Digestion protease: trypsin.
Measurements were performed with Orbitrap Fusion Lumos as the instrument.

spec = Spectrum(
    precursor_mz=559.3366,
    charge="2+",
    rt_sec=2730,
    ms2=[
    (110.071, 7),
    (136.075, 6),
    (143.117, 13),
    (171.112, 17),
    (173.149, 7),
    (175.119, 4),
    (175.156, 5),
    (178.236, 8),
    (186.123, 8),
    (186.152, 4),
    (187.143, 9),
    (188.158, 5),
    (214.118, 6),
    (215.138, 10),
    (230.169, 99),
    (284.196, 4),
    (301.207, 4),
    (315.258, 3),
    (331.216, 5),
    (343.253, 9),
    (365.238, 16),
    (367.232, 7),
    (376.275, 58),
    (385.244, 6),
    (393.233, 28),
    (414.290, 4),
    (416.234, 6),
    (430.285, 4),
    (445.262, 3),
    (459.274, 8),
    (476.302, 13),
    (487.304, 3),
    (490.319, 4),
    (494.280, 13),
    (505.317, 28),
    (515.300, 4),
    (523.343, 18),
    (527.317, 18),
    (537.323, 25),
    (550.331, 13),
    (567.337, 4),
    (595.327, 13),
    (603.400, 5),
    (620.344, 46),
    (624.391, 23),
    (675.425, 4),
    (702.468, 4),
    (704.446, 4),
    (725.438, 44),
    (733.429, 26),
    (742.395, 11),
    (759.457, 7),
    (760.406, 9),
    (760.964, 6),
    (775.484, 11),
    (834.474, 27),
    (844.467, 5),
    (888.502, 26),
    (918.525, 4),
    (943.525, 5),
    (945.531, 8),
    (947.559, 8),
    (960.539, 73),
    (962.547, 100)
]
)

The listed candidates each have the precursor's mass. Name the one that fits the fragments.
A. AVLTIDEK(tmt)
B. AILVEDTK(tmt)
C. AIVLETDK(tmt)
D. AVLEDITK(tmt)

A

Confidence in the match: 99%
Fragment annotation: 143.117 -> a2, 171.112 -> b2, 230.169 -> intact tag, 284.196 -> b3, 367.232 -> b4-18, 376.275 -> y1, 385.244 -> b4, 487.304 -> y2-18, 505.317 -> y2, 515.300 -> y7-17(2+), 550.331 -> precursor-18(2+), 620.344 -> y3, 733.429 -> y4, 742.395 -> b7, 834.474 -> y5, 947.559 -> y6